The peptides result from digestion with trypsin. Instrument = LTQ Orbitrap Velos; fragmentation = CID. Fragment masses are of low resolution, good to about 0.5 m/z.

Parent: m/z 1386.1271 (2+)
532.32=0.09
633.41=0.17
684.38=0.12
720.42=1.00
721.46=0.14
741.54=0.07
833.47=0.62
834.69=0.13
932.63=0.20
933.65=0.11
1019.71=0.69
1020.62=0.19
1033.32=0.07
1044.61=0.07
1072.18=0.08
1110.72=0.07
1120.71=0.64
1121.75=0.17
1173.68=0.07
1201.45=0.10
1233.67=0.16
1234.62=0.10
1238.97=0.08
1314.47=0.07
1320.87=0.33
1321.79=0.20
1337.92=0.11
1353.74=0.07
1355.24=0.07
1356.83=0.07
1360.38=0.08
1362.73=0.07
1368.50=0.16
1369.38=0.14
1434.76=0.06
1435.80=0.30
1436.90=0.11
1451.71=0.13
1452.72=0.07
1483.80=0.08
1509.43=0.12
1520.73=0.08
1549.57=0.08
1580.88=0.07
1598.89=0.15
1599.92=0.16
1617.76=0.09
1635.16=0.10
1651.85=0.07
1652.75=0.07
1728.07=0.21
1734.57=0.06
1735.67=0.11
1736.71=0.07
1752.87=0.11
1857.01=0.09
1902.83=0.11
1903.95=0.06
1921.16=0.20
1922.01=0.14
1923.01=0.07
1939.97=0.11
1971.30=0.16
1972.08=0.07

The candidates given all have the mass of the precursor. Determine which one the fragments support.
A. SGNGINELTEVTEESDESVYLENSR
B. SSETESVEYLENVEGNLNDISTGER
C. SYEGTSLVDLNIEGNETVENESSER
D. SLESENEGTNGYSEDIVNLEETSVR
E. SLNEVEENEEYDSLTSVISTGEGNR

Answer: E
Compare the matched b and y ions: 1 for A, 4 for B, 2 for C, 3 for D and 19 for E.

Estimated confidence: 0.99
Marked peaks:
y5 532.32
y6 633.41
y7 720.42
y8 833.47
y9 932.63
y10 1019.71
y11 1120.71
y12 1233.67
y13 1320.87
y14 1435.80
y15 1598.89
y16 1728.07
y17 1857.01
b9 1044.61
b10 1173.68
b12 1451.71
b14 1651.85
b15 1752.87
y15-H2O 1580.88
b12-NH3 1434.76
b13-H2O 1520.73
y7 13C 721.46
y9 13C 933.65
y10 13C 1020.62
y11 13C 1121.75
y12 13C 1234.62
y13 13C 1321.79
y14 13C 1436.90
b12 13C 1452.72
y15 13C 1599.92
b14 13C 1652.75